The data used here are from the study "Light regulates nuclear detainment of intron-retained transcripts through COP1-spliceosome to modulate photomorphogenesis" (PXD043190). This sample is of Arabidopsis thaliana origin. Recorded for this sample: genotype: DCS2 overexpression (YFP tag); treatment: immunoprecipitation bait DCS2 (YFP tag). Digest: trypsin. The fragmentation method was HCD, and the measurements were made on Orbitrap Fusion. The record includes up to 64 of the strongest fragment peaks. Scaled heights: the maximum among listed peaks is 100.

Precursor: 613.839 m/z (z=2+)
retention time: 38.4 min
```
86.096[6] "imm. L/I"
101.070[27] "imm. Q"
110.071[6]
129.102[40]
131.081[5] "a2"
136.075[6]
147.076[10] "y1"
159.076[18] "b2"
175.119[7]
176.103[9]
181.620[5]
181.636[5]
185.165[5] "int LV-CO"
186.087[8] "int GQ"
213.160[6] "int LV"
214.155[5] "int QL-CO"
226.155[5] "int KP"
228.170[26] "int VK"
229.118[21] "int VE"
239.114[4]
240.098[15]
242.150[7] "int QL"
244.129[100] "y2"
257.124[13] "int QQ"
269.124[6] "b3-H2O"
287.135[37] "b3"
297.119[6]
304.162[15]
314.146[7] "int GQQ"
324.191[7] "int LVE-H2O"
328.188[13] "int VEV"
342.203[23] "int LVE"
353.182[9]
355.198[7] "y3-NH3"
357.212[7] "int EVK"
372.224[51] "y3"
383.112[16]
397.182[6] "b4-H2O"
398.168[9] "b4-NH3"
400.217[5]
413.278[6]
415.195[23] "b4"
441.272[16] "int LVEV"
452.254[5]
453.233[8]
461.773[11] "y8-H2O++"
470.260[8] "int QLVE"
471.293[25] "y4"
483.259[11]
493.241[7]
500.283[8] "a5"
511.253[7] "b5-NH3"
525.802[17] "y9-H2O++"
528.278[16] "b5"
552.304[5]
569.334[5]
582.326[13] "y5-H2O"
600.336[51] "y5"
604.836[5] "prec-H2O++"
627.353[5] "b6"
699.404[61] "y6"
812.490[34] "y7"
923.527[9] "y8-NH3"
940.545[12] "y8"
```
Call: TGQQLVEVKPQ
ID confidence: 0.99
Modified residues: none | Molecular formula: C53H91N15O18 | Cleavages seen: 9 of 10 | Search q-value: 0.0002 | Precursor neutral mass: 1225.663 Da | Termini: one end was not made by the enzyme | Residues whose order the peaks leave open: T1-G2